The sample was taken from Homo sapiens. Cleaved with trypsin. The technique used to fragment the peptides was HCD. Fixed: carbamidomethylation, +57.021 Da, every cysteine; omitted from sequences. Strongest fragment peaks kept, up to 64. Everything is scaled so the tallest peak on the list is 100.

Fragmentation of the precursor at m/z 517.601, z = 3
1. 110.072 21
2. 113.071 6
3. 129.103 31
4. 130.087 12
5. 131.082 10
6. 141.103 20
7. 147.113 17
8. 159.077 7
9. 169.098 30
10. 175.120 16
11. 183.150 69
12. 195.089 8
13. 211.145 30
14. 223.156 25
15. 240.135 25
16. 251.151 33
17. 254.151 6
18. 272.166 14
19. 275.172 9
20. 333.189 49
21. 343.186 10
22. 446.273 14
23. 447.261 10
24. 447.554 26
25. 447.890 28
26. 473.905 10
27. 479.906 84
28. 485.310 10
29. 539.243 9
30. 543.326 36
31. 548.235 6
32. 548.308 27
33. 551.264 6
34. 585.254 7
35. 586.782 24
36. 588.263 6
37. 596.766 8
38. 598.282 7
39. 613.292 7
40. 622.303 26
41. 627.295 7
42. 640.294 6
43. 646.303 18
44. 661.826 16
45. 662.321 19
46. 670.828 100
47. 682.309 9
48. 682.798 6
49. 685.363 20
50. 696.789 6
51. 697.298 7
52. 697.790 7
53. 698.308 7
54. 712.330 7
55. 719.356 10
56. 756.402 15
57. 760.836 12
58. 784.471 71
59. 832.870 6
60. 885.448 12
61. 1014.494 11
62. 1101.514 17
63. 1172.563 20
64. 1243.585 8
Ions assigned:
110.07	H immonium
129.10	y1-H2O
130.09	y1-NH3
131.08	internal AS-CO
141.10	internal PA-CO
147.11	y1
159.08	internal AS
169.10	internal PA
183.15	a2
211.15	b2
240.14	internal PAA
343.19	y6 2+
447.26	y4
447.55	y13 3+
447.89	y13 3+ isotope
479.91	y14 3+
548.31	y5
551.26	y10 2+
585.25	internal PAASEE
586.78	y11 2+
613.29	y12-H2O 2+
622.30	y12 2+
661.83	y13-H2O 2+
662.32	y13-NH3 2+
670.83	y13 2+
685.36	y6
719.36	y14 2+
756.40	y7
885.45	y8
1014.49	y9
1101.51	y10
1172.56	y11
1243.59	y12
Call: LPPAASEEAHTSNVK
Chance of being right: 99%
PTMs: none; Chemical formula: C66H107N19O24; Calculated monoisotopic mass: 1549.7736 Da; From protein: Pericentrin (PCNT, O95613); Measured neutral mass: 1549.781 Da